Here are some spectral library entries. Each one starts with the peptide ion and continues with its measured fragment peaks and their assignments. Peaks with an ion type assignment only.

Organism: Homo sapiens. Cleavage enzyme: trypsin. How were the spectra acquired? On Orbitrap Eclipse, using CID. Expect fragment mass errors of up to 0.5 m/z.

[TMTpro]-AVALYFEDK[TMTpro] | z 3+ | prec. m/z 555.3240
411.90  3665 "b5++"
421.88  3376 "y4++"
451.36  3411 "y1"
452.34  753 "y1 M+1"
485.45  10000 "b6++"
503.52  1832 "y5++"
546.42  1376 "b3"
548.35  462 "y2-H2O"
566.32  5542 "y2"
567.33  1429 "y2 M+1"
607.48  1979 "b8++"
659.46  3020 "b4"
660.48  1146 "b4 M+1"
677.45  557 "y3-H2O"
695.38  3127 "y3"
696.42  825 "y3 M+1"
822.55  6143 "b5"
823.53  2554 "b5 M+1"
842.46  883 "y4"
843.54  280 "y4 M+1"
969.55  558 "b6"
Probability: 0.99

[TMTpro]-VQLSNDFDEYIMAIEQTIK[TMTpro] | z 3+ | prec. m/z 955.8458
451.31  3762 "y1"
452.33  614 "y1 M+1"
564.43  2186 "y2"
565.42  476 "y2 M+1"
665.49  1129 "y3"
666.57  352 "y3 M+1"
758.58  1719 "b10++"
775.52  512 "y4-H2O"
793.54  763 "y4"
794.63  364 "y4 M+1"
806.00  231 "b11-H2O++"
815.14  3384 "b11++"
880.68  2263 "b12++"
904.51  612 "y5-H2O"
916.18  3318 "b13++"
922.60  1141 "y5"
923.60  388 "y5 M+1"
972.70  2146 "b14++"
1035.65  361 "y6"
1037.22  892 "b15++"
1142.84  3591 "b17-H2O++"
1151.81  6030 "b17++"
1199.36  10000 "b18-H2O++"
1352.78  276 "b9"
1353.75  224 "b9 M+1"
1515.80  227 "b10"
1628.81  364 "b11"
1629.91  264 "b11 M+1"
Probability: 0.99

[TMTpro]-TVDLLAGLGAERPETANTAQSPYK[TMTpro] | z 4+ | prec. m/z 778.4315
356.30  1118 "y3++"
451.31  695 "y1"
614.39  531 "y2"
711.44  4851 "y3"
712.47  1516 "y3 M+1"
750.77  1278 "b12++"
798.51  1041 "y4"
801.05  10000 "b21+++"
806.05  244 "y12++"
828.58  328 "b5-H2O"
914.69  417 "b15++"
926.55  393 "y5"
950.23  733 "b16++"
1007.29  735 "b17++"
1057.80  495 "b18++"
1093.35  2002 "b19++"
1157.38  1479 "b20++"
1200.88  1881 "b21++"
Probability: 0.99